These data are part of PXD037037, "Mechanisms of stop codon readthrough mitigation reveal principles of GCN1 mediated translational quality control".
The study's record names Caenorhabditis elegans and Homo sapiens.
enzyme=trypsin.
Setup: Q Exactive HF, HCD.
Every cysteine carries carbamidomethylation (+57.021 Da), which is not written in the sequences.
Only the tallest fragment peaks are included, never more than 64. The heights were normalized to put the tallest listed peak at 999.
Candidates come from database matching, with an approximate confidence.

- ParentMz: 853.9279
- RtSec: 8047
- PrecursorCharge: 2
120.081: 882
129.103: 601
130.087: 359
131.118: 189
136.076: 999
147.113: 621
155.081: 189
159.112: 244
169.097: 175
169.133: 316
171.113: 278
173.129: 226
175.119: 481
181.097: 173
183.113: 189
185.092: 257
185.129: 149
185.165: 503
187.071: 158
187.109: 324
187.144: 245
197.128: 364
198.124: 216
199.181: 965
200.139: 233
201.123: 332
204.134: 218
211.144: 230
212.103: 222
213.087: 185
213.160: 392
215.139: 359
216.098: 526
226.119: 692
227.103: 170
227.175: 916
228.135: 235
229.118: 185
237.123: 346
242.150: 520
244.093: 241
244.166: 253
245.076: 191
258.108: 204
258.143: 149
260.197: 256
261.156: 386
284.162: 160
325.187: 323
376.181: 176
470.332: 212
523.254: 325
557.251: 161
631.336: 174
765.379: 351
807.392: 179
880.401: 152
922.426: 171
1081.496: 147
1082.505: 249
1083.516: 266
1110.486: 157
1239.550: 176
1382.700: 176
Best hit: LILQEGMDGNIFDNK
How sure: 0.99
Mass error: +3.9 ppm
Taxon: Caenorhabditis elegans
Precursor neutral mass: 1705.841 Da
What each peak is: 147.113: y1+ +K; 261.156: y2+ +N; 376.181: y3+ +D; 523.254: y4+ +F; 807.392: y7+ +GNI; 922.426: y8+ +D; 1110.486: y10+ +GM; 1239.550: y11+ +E; 227.175: b2+ +LI; 129.103: y1-H2O+; 130.087: y1-NH3+; 199.181: a2+; 120.081: immonium F